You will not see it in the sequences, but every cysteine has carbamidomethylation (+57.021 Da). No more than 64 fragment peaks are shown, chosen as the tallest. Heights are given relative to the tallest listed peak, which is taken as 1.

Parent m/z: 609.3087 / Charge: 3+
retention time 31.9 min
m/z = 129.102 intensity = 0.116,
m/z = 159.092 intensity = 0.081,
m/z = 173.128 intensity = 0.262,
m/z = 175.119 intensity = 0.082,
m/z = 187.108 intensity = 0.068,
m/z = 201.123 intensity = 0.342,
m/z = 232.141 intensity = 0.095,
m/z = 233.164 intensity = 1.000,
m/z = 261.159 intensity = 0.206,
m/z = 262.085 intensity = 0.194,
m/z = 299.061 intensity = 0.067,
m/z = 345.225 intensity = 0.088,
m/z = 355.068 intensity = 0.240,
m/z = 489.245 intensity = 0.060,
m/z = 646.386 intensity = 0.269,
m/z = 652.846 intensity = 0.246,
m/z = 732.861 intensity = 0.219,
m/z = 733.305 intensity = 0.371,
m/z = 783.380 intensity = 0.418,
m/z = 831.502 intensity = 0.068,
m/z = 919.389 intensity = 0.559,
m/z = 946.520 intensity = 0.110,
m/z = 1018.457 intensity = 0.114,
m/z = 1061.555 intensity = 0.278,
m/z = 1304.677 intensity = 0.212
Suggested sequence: FITCGSVDDGKSTLIGR
Est. probability: 0.99
Other possibilities: none
Molecular formula: C77H128N22O27S | Monoisotopic mass: 1824.9040 Da | Error: +0.1 ppm | Bond coverage: 10 of 16 | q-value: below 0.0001 | Protein match: Multifunctional fusion protein (cysC, A0A0H3C9Q7) | Residues: 27-43 | Neutral mass: 1824.904 Da
Peak labels:
175.119,y1
187.108,internal SV
232.141,y2
233.164,a2
261.159,b2
262.085,internal TC
345.225,y3
646.386,y6
652.846,y13^2
732.861,y14^2
783.380,y15^2
831.502,y8
946.520,y9
1061.555,y10
1304.677,y13

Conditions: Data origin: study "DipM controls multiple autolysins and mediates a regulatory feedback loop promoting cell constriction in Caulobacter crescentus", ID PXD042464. Sample species: Caulobacter vibrioides. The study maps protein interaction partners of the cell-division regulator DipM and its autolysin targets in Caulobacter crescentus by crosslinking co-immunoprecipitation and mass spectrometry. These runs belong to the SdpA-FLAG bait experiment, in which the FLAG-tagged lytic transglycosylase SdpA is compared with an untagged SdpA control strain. The sample: strain: NA1000 derivative; material: cells; extract: anti-FLAG co-immunoprecipitation after formaldehyde crosslinking. Digestion of the proteins employed trypsin. Instrument: Q Exactive Plus, HCD.